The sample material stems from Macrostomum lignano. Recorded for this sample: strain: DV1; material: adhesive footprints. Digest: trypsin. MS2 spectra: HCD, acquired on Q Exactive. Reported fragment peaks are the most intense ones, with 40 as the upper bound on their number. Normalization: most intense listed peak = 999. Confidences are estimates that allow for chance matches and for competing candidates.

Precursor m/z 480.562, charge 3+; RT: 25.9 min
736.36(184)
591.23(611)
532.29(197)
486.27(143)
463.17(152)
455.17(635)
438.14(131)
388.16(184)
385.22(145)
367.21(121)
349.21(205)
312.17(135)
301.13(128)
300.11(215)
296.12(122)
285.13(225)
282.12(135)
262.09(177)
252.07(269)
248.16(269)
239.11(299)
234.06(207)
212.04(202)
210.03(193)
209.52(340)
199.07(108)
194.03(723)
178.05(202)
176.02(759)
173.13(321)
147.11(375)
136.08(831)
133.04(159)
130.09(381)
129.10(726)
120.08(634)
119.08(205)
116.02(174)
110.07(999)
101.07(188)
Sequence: C[Pyro-carbamidomethyl]RYQLSYHTTK
Certainty: 0.75
Neutral mass: 1438.664 Da
Matched peaks: 110.07: H immonium; 136.08: Y immonium; 129.10: y1-H2O; 591.23: b4; 130.09: y1-NH3; 147.11: y1; 248.16: y2; 300.11: b2; 349.21: y3; 101.07: Q immonium; 388.16: internal SYH; 736.36: y6; 116.02: a1; 463.17: b3; 486.27: y4; 296.12: b4++